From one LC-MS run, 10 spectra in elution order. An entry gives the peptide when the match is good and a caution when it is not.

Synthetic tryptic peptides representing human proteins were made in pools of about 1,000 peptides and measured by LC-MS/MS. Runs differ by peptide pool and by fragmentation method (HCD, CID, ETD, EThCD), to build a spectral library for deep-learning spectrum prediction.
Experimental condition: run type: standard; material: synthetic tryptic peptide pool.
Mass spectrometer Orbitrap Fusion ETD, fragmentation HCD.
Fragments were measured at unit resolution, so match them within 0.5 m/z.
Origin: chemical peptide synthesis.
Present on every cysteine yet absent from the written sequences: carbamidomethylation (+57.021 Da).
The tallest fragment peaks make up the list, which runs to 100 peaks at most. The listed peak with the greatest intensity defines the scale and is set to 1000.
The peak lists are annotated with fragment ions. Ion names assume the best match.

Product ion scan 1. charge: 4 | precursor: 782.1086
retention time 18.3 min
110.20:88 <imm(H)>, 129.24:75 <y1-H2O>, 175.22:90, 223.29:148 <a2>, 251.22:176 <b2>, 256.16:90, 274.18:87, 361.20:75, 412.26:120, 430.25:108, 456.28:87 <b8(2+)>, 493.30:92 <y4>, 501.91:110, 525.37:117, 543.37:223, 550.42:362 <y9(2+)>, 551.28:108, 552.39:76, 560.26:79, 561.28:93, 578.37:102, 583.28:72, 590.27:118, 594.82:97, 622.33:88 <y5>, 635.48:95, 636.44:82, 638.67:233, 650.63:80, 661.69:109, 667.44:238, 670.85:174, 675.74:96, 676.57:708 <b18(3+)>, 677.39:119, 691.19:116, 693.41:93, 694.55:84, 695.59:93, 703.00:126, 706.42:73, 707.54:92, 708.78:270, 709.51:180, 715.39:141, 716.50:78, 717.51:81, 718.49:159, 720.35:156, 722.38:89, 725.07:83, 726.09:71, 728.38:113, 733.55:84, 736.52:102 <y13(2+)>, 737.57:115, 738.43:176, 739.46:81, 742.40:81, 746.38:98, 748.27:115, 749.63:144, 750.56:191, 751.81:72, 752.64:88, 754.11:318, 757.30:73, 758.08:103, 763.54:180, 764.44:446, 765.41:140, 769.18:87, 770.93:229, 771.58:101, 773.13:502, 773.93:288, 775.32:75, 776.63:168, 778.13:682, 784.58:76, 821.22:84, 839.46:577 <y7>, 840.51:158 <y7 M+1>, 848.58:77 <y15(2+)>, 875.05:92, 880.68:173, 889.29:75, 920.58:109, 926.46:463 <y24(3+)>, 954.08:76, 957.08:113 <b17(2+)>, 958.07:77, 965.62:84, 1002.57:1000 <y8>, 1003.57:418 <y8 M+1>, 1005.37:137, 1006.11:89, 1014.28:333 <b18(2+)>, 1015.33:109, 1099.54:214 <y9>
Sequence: SYVHSSLHRHIISHSGNNPYGCEECGK [secure, 99%]
Chemical formula: C131H197N43O43S2
Precursor mass error: +2.0 ppm
Observed mass: 3124.405 Da

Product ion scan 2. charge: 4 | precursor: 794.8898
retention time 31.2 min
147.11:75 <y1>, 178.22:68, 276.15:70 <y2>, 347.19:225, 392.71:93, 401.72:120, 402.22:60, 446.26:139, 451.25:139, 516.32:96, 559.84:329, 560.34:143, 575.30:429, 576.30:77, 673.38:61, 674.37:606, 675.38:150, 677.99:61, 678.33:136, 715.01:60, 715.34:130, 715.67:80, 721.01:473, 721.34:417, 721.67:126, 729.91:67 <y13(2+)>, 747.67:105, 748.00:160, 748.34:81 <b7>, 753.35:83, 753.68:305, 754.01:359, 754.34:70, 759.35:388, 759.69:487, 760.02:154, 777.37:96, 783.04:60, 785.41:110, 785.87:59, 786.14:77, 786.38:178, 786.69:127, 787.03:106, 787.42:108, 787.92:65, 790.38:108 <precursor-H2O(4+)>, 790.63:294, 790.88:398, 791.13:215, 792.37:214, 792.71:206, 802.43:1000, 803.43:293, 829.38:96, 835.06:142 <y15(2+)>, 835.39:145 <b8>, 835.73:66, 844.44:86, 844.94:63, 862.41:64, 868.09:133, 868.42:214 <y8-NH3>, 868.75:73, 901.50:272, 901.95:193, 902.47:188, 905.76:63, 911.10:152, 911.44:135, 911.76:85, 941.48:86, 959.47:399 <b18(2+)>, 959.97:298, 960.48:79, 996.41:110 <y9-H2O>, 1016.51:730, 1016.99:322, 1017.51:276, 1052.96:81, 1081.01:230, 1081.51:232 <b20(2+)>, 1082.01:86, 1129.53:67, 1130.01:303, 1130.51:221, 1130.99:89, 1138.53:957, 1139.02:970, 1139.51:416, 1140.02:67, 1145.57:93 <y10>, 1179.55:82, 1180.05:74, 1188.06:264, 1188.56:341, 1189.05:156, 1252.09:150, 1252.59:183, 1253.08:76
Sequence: ATADTCQSIQNLFGIPAELMEPSQSLPEK at M+1 [outside chance, 30%]; else none of these [favoured, 70%]
Observed mass: 3175.530 Da (M+1 peak)

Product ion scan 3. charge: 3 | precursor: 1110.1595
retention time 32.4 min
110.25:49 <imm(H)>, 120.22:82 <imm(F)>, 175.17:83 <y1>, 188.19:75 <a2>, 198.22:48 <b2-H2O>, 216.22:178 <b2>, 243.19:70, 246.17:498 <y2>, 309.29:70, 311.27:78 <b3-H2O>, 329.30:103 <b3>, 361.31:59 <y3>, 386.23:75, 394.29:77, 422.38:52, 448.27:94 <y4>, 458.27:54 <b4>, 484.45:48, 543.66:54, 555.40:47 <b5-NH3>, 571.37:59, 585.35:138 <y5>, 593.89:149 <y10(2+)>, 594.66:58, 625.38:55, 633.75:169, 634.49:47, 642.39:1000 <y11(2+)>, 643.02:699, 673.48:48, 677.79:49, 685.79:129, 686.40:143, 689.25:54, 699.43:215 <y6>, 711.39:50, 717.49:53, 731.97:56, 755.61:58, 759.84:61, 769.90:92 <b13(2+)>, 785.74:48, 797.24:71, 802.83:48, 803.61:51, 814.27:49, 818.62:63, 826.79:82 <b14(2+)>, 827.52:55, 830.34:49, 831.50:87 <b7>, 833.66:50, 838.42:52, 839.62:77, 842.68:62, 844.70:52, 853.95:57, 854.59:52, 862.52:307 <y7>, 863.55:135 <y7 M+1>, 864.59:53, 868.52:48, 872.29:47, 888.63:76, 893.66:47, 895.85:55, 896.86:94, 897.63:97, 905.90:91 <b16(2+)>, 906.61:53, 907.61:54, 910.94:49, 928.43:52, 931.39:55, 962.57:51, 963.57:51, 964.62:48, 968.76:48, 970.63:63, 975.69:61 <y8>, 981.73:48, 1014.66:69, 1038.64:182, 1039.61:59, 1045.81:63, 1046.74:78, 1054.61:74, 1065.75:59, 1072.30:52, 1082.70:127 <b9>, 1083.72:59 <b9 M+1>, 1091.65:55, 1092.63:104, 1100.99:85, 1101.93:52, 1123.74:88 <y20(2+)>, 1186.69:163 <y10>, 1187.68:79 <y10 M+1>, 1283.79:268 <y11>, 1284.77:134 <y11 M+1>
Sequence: NTLENCVNHPCQANASFSPPNIYNHSDAR at M+1 [favoured, 65%]; else NTLENCVNHPCQAN[Deamidated]ASFSPPNIYNHSDAR [outside chance, 20%]; else none of these [outside chance, 15%]
Observed mass: 3327.457 Da (M+1 peak)

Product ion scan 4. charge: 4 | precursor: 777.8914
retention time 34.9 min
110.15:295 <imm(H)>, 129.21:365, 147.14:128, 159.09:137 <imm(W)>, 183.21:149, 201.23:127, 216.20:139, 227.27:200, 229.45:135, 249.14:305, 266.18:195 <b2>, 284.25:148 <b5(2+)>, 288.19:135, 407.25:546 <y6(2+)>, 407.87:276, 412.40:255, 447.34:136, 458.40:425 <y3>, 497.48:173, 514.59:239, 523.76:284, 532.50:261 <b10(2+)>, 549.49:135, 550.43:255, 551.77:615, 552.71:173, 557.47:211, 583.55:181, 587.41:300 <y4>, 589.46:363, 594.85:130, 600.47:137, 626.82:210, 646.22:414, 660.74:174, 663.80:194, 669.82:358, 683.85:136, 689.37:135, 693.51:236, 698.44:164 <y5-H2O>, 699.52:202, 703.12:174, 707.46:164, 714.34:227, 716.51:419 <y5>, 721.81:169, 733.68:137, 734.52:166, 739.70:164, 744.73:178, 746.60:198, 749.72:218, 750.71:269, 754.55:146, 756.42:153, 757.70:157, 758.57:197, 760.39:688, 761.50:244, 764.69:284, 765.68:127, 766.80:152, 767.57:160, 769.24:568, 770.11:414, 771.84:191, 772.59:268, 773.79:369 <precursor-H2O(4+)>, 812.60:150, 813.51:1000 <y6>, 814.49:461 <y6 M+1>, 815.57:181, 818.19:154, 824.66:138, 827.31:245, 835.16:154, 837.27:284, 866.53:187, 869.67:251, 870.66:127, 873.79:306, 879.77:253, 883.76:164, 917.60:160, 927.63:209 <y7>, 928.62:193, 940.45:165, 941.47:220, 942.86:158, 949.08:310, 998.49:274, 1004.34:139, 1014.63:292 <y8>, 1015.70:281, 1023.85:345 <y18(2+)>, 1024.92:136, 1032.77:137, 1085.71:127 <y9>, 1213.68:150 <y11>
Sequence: QHTSLPLSKAPENEHLLGAASNPEEPWR [secure, 99%]
Chemical formula: C136H210N40O44
Precursor mass error: -1.9 ppm
Observed mass: 3107.536 Da

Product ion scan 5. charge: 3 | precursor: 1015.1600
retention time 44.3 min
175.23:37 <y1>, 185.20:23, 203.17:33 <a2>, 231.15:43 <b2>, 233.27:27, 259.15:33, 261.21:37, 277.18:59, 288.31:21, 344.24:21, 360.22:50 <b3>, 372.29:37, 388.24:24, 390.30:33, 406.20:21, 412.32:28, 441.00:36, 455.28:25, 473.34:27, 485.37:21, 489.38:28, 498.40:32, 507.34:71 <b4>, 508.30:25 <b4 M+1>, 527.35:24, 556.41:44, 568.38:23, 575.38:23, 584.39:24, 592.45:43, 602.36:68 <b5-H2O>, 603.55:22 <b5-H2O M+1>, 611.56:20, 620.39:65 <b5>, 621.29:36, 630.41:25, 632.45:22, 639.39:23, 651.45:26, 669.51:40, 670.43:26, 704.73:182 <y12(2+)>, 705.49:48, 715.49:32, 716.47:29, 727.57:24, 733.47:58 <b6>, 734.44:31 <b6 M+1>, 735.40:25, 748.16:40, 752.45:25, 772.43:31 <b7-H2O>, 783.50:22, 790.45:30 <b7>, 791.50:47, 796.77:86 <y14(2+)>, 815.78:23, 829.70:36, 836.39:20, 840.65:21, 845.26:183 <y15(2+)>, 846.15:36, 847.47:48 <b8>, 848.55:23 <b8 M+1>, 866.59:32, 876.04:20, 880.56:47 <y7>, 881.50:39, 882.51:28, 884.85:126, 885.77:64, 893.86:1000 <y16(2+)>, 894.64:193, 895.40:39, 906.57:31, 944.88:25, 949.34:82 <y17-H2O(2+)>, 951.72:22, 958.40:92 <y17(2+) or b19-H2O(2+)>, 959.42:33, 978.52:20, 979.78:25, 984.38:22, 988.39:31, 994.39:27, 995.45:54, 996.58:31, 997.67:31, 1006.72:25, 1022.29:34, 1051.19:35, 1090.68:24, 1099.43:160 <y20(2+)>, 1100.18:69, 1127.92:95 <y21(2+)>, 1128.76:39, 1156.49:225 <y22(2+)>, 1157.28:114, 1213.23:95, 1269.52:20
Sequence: TEEM[Oxidation]LLGGPGQEPPPSPSLDDYVRSISR [secure, 99%]
Chemical formula: C130H207N35O47S
Precursor mass error: -0.7 ppm
Observed mass: 3042.458 Da

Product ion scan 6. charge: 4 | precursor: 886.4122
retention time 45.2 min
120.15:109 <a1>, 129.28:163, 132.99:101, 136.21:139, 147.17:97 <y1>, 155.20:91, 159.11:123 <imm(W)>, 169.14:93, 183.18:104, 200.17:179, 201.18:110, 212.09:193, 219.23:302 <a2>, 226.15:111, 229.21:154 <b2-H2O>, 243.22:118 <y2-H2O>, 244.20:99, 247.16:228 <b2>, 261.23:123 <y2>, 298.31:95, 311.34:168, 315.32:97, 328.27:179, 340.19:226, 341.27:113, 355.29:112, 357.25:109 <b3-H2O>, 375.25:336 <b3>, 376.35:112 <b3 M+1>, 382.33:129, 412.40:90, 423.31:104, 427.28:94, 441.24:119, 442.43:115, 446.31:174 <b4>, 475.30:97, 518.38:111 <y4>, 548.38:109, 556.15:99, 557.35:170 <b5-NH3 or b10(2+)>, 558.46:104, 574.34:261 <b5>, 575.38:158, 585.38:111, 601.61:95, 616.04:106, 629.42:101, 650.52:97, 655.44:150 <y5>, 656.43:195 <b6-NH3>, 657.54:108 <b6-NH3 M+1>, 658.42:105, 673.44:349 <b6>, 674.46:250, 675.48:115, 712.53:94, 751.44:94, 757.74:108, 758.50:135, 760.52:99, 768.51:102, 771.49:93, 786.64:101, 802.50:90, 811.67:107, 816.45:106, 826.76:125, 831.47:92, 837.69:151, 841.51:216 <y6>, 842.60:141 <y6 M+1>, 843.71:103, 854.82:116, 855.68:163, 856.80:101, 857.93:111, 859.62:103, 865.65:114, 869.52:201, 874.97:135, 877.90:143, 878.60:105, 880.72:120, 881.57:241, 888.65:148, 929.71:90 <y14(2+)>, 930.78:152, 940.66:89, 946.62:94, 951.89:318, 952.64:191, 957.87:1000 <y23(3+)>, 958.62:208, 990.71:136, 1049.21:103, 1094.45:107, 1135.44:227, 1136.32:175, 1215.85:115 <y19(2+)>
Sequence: M[Oxidation]VQAQVPNQTCPN[Deamidated]TVWKIDDLMDWHQENK [outside chance, 35%]; else M[Oxidation]VQAQVPNQTCPNTVWKIDDLMDWHQENK at M+1 [outside chance, 25%]; else M[Oxidation]VQAQVPNQTCPNTVWKIDDLMDWHQ[Deamidated]ENK [outside chance, 15%]; else none of these [outside chance, 25%]
Observed mass: 3541.620 Da

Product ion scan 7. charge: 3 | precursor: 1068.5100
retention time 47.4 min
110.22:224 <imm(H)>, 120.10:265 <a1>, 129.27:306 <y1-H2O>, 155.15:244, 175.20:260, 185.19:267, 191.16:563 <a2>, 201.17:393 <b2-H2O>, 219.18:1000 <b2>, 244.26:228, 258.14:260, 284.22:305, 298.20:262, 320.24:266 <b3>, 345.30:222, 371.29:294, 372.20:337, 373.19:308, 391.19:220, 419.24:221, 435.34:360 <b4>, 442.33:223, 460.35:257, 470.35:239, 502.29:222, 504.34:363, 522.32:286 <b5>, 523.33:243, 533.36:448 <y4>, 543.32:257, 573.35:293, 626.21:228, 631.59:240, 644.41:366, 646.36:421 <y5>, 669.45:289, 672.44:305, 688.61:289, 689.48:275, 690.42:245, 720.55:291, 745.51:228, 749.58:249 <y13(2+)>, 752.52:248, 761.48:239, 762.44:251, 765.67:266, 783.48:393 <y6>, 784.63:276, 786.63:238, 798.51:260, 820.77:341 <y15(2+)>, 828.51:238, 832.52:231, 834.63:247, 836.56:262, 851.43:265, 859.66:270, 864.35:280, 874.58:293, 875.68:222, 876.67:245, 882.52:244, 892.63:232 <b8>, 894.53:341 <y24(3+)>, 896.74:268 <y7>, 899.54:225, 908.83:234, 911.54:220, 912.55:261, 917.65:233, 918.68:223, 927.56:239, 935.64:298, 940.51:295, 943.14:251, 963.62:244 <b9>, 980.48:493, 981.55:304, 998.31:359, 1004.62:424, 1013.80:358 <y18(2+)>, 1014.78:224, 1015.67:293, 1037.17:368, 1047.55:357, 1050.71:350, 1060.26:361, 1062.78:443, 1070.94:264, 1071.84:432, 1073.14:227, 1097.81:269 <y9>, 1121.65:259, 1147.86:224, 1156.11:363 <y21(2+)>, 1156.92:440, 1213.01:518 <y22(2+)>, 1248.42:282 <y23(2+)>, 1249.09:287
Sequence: M[Oxidation]ATDSWALAVDEQEAAAESLSNLHLKEEK at M+1 [favoured, 70%]; else M[Oxidation]ATDSWALAVDEQ[Deamidated]EAAAESLSNLHLKEEK [outside chance, 15%]; else none of these [outside chance, 15%]
Deamidation and a 13C precursor both add about 1 Da.
Observed mass: 3202.508 Da (M+1 peak)

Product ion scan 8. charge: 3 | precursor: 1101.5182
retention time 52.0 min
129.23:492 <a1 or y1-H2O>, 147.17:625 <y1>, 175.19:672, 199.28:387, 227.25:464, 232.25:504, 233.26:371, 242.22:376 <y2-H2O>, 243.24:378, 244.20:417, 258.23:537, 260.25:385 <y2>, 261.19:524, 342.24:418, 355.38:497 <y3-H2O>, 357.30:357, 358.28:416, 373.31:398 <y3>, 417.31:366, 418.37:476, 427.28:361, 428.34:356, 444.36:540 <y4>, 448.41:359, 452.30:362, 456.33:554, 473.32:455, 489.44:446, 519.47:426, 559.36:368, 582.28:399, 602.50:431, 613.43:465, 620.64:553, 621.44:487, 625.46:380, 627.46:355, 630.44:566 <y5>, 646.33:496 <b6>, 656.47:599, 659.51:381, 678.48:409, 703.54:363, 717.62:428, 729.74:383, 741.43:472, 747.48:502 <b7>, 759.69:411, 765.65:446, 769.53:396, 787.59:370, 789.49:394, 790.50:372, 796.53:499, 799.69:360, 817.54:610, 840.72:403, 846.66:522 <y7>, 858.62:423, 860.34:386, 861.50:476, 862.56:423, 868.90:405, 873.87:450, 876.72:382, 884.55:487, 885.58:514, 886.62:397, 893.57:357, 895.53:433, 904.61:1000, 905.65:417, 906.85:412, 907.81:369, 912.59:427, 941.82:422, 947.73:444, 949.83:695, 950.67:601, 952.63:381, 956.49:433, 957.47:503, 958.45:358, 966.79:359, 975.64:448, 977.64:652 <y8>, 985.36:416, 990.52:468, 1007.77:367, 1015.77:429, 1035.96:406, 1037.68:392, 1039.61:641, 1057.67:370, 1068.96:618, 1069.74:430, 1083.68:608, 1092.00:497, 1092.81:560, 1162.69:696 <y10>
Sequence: RFGADVTCGEM[Oxidation]AVCTN[Deamidated]LLQGQMSEWALLK [outside chance, 30%]; else RFGADVTCGEM[Oxidation]AVCTNLLQGQMSEWALLK at M+1 [outside chance, 30%]; else RFGADVTCGEM[Oxidation]AVCTNLLQ[Deamidated]GQMSEWALLK [outside chance, 25%]; else none of these [outside chance, 15%]
Deamidation and a 13C precursor both add about 1 Da.
Observed mass: 3301.533 Da

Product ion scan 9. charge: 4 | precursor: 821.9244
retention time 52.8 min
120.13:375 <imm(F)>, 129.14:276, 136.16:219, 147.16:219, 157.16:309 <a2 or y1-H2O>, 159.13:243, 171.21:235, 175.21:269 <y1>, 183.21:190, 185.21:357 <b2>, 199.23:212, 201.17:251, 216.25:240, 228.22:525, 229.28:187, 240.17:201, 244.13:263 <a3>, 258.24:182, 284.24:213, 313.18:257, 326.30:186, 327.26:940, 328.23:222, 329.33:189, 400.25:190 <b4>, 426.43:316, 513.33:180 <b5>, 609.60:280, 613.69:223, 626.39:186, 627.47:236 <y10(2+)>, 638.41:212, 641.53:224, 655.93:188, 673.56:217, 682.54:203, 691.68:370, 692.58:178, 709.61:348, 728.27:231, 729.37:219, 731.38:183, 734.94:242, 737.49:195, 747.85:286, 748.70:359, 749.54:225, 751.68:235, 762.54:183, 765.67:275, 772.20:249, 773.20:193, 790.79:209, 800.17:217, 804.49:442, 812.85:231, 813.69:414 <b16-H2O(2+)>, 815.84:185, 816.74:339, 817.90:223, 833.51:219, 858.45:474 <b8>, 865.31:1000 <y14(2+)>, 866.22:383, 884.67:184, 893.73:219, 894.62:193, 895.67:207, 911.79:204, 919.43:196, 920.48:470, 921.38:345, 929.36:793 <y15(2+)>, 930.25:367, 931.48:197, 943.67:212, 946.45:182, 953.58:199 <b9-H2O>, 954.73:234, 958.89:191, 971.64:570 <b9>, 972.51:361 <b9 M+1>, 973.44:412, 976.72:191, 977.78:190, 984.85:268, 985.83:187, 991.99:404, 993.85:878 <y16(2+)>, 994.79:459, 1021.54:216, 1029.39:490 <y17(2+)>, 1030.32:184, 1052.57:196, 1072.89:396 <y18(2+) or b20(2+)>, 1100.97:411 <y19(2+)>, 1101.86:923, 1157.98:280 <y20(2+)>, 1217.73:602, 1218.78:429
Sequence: ALSQLQCGLLGSAEQSFLQLEQENHSLKR [secure, 99%]
Chemical formula: C140H230N42O47S
Precursor mass error: +2.0 ppm
Observed mass: 3283.668 Da

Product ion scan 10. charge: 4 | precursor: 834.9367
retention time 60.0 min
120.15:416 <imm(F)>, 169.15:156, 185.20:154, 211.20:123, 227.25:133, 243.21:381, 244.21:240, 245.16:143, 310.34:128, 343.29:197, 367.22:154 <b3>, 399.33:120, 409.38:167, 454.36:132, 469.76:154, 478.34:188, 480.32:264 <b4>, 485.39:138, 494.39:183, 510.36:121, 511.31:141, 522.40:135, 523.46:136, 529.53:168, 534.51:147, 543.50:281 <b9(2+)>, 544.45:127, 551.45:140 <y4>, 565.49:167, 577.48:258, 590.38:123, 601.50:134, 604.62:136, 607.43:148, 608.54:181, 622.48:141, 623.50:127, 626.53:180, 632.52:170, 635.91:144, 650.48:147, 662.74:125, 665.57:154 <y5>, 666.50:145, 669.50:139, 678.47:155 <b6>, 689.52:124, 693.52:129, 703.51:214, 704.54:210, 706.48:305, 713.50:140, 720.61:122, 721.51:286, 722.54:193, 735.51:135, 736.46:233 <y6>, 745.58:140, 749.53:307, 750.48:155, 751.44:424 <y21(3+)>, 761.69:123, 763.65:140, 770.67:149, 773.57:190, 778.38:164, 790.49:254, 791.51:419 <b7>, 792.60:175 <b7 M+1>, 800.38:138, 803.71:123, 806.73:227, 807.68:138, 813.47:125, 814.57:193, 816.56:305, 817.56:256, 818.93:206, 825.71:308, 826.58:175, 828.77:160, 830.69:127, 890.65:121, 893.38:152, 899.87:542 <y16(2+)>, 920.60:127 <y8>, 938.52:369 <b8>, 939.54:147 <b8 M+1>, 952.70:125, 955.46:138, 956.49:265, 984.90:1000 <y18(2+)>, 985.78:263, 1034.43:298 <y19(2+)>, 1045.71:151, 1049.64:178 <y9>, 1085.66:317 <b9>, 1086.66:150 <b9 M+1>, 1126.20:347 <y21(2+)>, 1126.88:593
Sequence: NDHLPTIFM[Oxidation]PSVGLGTVIQHIEALANFTQR at M+1 [probable, 95%]
Chemical formula: C149H235N41O44S
Observed mass: 3335.718 Da (M+1 peak)